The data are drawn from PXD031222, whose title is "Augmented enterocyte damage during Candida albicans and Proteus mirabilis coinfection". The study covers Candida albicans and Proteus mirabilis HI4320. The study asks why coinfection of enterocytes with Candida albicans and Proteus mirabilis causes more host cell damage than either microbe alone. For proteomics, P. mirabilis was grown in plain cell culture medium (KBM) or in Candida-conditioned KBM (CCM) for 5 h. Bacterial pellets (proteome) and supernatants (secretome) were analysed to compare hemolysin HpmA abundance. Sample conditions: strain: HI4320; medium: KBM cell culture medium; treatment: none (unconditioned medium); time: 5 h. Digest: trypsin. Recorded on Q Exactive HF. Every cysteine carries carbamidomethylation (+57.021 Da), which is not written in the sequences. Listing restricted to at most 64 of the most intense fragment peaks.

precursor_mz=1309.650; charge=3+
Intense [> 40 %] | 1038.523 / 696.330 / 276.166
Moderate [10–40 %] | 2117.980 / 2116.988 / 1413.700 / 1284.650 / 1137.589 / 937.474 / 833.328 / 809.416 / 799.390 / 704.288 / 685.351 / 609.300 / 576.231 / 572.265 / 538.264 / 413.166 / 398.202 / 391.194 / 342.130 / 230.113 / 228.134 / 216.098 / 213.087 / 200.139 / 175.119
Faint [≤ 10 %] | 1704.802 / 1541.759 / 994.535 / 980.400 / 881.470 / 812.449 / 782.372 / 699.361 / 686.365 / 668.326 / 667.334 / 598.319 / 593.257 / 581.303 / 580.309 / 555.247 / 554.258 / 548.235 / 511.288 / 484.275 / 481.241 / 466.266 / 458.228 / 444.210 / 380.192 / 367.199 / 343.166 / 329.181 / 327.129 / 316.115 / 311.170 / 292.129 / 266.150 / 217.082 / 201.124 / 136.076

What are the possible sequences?
NLDTQINPSVTVSQLSIPDEAYQEFVTQISAFDTR (0.99)

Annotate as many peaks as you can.
175.12	y1
276.17	y2
391.19	y3
538.26	y4
609.30	y5
696.33	y6
809.42	y7
937.47	y8
1038.52	y9
1137.59	y10
1284.65	y11
1413.70	y12
1541.76	y13
2116.99	y18
228.13	b2
444.21	b4
572.27	b5
685.35	b6
799.39	b7
554.26	b5-H2O
555.25	b5-NH3
667.33	b6-H2O
668.33	b6-NH3
782.37	b7-NH3
200.14	a2
201.12	int. VT
213.09	int. PD
216.10	int. SQ
217.08	int. DT
230.11	int. TQ
292.13	int. YQ
311.17	int. SQL-H2O
316.12	int. DEA
329.18	int. SQL
342.13	int. PDE
398.20	int. NPSV
413.17	int. PDEA
458.23	int. LDTQ
484.28	int. PSVTV
576.23	int. PDEAY
704.29	int. PDEAYQ
136.08	immonium Y
2117.98	y18 iso1

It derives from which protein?
ECA polysaccharide chain length modulation protein (wzzE, B4F1V8, Proteus mirabilis), residues 83 to 117.

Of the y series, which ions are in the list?
y1, y2, y3, y4, y5, y6, y7, y8, y9, y10, y11, y12, y13 and y18.

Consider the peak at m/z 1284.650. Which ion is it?
m/z 1284.650 represents y11, namely the last 11 residues (FVTQISAFDTR), charge 1+.

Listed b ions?
b2, b4, b5, b6 and b7.